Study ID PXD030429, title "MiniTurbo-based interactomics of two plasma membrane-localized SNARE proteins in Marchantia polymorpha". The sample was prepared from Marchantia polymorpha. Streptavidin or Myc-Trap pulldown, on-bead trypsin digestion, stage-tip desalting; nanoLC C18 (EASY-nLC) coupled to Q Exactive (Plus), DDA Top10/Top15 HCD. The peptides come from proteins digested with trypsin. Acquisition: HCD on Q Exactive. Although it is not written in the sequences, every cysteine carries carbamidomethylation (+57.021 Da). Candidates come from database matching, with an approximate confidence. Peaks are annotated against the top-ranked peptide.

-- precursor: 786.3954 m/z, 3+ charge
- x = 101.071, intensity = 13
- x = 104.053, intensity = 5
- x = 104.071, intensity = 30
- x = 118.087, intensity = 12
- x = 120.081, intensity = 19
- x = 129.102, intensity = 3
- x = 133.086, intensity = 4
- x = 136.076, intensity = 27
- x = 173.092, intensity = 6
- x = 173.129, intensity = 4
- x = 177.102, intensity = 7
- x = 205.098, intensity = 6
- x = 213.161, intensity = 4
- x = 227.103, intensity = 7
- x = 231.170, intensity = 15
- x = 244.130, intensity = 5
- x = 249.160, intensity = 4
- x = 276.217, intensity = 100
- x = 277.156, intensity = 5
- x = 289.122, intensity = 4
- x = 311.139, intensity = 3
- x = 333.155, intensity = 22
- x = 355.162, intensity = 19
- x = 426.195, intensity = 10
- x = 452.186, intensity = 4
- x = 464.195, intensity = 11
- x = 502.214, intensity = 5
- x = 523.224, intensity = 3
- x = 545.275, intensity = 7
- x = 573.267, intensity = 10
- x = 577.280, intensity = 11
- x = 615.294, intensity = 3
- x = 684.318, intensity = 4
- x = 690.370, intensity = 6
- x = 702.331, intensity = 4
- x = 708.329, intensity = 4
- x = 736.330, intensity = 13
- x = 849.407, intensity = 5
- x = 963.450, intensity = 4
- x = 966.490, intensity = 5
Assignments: y1 +V at 118.087 | y2 +L at 231.170 | y8 at 966.490 | b2 +GF at 205.098 | b3 +Q at 333.155 | b4 +M at 464.195 | b5 +I at 577.280 | b6 +L at 690.370 | b9 +SGE at 963.450 | y2-H2O at 213.161 | a2 at 177.102 | int. PEQ at 355.162 | int. PEQA at 426.195 | int. PEQAF at 573.267 | int. PEQAFY at 736.330 | imm. Q at 101.071 | imm. M at 104.053 | imm. F at 120.081 | imm. Y at 136.076
Peptide call: GFQMILSGELDSLPEQAFYLV
Probability: 90%
PTMs: none
Formula: C109H165N23O33S
Precursor mass error: -0.7 ppm
Cleavages seen: 9 of 20
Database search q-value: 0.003
Protein match: ATP synthase subunit beta, chloroplastic (atpB, P06284)
Position in protein: 455-475
Protein's organism: Marchantia polymorpha
Measured neutral mass: 2356.164 Da
Order not fixed by the main ion series: G1-F2, S7-E9, L10-L13, P14-Y19